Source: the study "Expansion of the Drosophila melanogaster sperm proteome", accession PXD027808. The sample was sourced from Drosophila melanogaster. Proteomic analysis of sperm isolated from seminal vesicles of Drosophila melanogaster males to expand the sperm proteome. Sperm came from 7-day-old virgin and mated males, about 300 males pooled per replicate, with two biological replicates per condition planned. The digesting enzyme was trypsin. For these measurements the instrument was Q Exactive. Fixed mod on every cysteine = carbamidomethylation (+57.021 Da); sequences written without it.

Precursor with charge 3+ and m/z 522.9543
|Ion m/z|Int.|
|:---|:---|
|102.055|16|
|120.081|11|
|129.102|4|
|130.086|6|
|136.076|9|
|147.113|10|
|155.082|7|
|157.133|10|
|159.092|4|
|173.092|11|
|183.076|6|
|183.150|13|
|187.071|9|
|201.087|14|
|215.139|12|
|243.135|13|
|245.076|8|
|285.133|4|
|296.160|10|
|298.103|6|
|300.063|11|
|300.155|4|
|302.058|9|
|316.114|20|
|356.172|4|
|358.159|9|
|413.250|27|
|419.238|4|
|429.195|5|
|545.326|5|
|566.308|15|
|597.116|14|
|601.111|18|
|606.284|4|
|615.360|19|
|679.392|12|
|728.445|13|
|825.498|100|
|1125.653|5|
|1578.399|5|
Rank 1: EALEDALPIAHFLK
ID confidence: strong, 90%
Modifications: none; Calculated mass: 1565.8453 Da; Error: -2.7 ppm; Share of listed intensity explained: 77%; Bonds covered: 5 of 13
Ion assignments:
102.055: a1
120.081: Imm-F
129.102: y1-H2O
130.086: y1-NH3
147.113: y1
173.092: a2
183.076: b2-H2O
187.071: DA internal
201.087: b2
215.139: LE-CO internal
243.135: LE internal
245.076: ED internal
285.133: HF internal
296.160: b3-H2O
298.103: EDA-H2O internal
300.155: DAL internal
316.114: EDA internal
356.172: AHF internal
358.159: LED internal
413.250: y7^2
419.238: PIAH internal
429.195: ALED internal
566.308: PIAHF internal
615.360: y5
679.392: PIAHFL internal
728.445: y6
825.498: y7